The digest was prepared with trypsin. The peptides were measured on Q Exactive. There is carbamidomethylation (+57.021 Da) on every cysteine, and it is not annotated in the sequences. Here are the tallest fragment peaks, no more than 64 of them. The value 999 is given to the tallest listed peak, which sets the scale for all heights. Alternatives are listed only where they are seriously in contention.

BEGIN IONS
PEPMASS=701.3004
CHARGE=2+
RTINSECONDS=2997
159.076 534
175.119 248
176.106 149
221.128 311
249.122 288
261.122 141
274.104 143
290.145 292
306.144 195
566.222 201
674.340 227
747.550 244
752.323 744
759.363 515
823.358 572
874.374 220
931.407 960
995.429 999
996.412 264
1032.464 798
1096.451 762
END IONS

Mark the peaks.
175.12 is y1 | 290.15 is y2 | 566.22 is y4 | 752.32 is y6 | 823.36 is y7 | 1096.45 is y10 | 159.08 is b2 | 306.14 is b3 | 759.36 is y7-CH4SO | 931.41 is y9-CH4SO | 221.13 is FT-CO internal | 249.12 is FT internal | 274.10 is TGD internal

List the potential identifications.
1. SAFTGDASVM[Oxidation]EDR [0.99]